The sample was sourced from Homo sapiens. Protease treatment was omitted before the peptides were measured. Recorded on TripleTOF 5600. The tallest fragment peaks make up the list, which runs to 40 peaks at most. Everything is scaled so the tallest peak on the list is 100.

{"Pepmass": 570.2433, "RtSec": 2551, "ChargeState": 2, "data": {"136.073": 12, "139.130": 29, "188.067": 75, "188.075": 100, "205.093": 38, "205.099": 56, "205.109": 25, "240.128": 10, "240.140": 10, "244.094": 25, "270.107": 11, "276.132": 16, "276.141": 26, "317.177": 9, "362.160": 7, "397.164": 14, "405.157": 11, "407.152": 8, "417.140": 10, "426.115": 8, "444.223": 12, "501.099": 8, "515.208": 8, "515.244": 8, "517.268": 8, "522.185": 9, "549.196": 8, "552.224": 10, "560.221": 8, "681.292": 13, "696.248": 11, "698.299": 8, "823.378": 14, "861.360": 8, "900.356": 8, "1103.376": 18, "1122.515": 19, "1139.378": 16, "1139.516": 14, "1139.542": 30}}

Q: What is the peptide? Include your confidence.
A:
* NEYDSSPAAW (90%)

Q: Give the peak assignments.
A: 136.073 immonium Y | 205.099 y1 | 244.094 b2 | 276.132 y2 | 407.152 b3 | 444.223 y4 | 522.185 b4 | 696.248 b6

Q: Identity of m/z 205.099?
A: It is y1 at m/z 205.099: the last residue (W), charge 1+.